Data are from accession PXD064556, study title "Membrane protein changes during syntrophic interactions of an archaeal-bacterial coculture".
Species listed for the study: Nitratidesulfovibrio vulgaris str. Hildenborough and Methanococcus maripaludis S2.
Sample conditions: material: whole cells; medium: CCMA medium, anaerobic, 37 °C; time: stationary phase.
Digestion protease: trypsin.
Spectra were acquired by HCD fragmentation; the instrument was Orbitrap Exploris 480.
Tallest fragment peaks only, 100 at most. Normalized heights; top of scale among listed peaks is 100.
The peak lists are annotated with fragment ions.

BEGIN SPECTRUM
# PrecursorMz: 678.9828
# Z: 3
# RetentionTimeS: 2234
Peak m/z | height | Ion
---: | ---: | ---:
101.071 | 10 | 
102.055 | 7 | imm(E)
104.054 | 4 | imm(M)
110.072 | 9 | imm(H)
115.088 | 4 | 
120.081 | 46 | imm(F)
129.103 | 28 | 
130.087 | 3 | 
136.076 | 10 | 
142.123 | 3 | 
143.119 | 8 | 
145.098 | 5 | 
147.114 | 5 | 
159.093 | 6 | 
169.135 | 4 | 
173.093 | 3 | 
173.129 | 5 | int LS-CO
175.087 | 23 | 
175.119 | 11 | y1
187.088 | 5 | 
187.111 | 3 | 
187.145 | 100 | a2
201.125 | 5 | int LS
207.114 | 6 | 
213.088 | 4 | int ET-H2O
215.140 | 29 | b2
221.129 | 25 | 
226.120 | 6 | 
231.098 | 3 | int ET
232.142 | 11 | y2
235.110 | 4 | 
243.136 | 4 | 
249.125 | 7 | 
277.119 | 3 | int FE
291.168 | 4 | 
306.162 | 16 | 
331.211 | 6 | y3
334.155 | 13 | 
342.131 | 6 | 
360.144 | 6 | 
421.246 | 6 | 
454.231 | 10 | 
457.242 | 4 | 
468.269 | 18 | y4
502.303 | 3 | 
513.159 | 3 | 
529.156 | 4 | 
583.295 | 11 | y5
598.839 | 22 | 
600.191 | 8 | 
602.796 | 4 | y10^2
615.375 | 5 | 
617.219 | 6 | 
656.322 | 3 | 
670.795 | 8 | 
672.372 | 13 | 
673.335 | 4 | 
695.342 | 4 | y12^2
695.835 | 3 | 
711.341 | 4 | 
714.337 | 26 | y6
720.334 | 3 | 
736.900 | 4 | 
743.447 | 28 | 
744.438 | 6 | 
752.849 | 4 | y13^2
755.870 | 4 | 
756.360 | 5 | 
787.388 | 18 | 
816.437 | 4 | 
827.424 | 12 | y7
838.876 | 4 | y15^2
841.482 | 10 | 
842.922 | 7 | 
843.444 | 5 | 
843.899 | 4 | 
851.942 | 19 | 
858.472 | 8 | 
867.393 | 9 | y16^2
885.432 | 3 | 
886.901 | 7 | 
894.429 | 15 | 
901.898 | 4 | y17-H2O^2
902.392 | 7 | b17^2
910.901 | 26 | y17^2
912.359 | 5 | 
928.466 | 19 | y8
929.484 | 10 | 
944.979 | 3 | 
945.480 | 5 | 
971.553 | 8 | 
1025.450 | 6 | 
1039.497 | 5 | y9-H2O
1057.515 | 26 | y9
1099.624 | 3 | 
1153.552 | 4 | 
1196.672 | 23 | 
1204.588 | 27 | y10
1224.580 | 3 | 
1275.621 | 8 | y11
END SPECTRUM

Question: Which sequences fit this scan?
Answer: TLSGGDDNAFETIMDHVGR [99%]
Likely interfering peptide: TFTIADYAKLDFDEDSGK (3+, m/z 679.33): y1 147.114, b2 249.125, y3 291.168, y8 912.359, y9 1025.450, y11 1224.580